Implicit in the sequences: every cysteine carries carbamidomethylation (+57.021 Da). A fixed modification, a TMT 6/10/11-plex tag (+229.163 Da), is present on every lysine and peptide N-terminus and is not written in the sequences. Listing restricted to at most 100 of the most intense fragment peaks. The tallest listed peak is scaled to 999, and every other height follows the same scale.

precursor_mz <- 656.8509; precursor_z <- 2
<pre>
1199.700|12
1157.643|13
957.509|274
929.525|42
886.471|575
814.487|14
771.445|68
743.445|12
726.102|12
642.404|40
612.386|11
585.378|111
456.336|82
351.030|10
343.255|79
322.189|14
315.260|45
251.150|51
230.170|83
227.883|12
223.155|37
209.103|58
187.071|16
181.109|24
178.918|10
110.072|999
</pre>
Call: LLEGEDAHLS [0.99]
Modifications: only the fixed ones
Calculated mass: 1311.6873 Da
Intensity explained: 95%
Bond coverage: 7 of 9
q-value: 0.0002
Precursor neutral mass: 1311.687 Da
Fragment ions: H immonium at 110.07, b6 at 886.47, b7 at 957.51, b3 at 585.38, tag ion at 230.17, b2 at 456.34, b1 at 343.26, b5 at 771.45, internal-AH at 209.10, internal-HL at 251.15, a1 at 315.26, b4 at 642.40, internal-HL-28 at 223.16, internal-AH-28 at 181.11, internal-EG at 187.07, internal-AHL at 322.19, a5 at 743.45

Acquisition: Organism: Homo sapiens. Recorded for this sample: material: lysate mix of HEK293, K-562, HepG2 cells and placenta; method: kinobeads pull-down, TMT labelled. Digestion enzyme: trypsin.